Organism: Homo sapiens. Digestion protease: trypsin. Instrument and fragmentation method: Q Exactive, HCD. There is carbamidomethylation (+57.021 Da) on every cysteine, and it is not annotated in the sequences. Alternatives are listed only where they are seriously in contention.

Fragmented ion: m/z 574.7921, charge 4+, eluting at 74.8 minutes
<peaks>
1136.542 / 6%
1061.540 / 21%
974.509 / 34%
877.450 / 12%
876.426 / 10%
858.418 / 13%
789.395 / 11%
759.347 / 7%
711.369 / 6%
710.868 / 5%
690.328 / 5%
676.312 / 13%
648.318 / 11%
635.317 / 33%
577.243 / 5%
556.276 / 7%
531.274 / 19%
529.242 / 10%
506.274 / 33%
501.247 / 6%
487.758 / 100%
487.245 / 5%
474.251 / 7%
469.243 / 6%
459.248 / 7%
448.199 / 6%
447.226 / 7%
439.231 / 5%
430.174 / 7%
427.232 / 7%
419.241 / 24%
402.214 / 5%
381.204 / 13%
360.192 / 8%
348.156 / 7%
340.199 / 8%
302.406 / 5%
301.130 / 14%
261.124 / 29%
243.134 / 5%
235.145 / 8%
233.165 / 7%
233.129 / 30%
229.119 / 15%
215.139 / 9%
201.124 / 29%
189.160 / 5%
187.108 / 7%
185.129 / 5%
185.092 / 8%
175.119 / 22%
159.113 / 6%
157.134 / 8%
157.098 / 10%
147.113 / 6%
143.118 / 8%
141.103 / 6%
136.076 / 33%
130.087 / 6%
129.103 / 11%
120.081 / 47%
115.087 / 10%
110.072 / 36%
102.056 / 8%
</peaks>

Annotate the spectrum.
175.119	y1 +R
419.241	y3 +PF
506.274	y4 +S
635.317	y5 +E
877.450	y6 +K[+114.0429]
439.231	y6²⁺
974.509	y7 +P
487.758	y7²⁺
1061.540	y8 +S
531.274	y8²⁺
710.868	y11²⁺ +PYV
474.251	y11³⁺
229.119	b2 +VE
529.242	b4 +YH
676.312	b5 +F
789.395	b6 +L
876.426	b7 +S
487.245	b8²⁺ +P
1136.542	b9 +Y
402.214	y3-NH3
858.418	b7-H2O
201.124	a2
501.247	a4
648.318	a5
157.098	int. SP-CO
159.113	int. VS-CO
185.092	int. SP
187.108	int. VS
233.129	int. PY-CO
261.124	int. PY
301.130	int. YH
340.199	int. PK[+114.0429]
348.156	int. SPY
360.192	int. PYV
427.232	int. SPK[+114.0429]
430.174	int. EYH
447.226	int. SPYV
448.199	int. YHF
469.243	int. PK[+114.0429]E
556.276	int. SPK[+114.0429]E
577.243	int. EYHF
102.056	E immonium
110.072	H immonium
120.081	F immonium
136.076	Y immonium
711.369	y11²⁺ iso1

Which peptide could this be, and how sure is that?
VEYHFLSPYVSPK[+114.0429]ESPFR (near certain)

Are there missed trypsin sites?
No, none.

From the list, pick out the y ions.
y1, y3, y4, y5, y6, y7, y8 and y11.

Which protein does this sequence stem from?
Transferrin receptor protein 1 (TFRC, P02786), residues 681 to 698.